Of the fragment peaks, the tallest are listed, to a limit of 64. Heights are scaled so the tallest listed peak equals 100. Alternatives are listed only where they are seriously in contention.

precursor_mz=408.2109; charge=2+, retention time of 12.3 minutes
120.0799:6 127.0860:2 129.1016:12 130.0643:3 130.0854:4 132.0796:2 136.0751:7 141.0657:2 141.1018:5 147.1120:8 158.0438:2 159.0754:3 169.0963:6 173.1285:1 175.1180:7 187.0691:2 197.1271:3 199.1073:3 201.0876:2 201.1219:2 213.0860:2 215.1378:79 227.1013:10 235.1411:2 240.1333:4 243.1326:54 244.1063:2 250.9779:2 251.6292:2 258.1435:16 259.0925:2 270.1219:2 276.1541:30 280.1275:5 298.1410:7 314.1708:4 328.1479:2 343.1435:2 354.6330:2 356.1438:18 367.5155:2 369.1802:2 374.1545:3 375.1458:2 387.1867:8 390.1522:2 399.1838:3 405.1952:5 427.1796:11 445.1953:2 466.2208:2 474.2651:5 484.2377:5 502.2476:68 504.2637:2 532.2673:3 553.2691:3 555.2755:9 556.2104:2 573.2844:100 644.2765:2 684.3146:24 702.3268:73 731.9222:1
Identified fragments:
129.1016  y1-H2O+
130.0854  y1-NH3+
141.1018  AP-CO internal
147.1120  y1+
169.0963  AP internal
199.1073  PE-CO internal
201.0876  EA internal
215.1378  a2+
227.1013  PE internal
243.1326  b2+
251.6292  y4++
258.1435  y2-H2O+
259.0925  EE internal
276.1541  y2+
314.1708  b3+
356.1438  PEE internal
387.1867  y3-H2O+
405.1952  y3+
427.1796  EAPE internal
484.2377  y4-H2O+
502.2476  y4+
555.2755  y5-H2O+
573.2844  y5+
684.3146  y6-H2O+
702.3268  y6+
Candidate: IEAPEEK 0.99
Modifications: none
Formula: C35H58N8O14
Precursor error: -0.0 ppm
Matched intensity: 84%
Order not shown by the fragments: none

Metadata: Organism(s): Caenorhabditis elegans. Sample details: material: embryos; treatment: heat stress (26 °C); extract: GFP-Trap immunoprecipitation. Peptides were generated by digestion with trypsin. The spectra come from Orbitrap Exploris 480, and fragmentation was by HCD.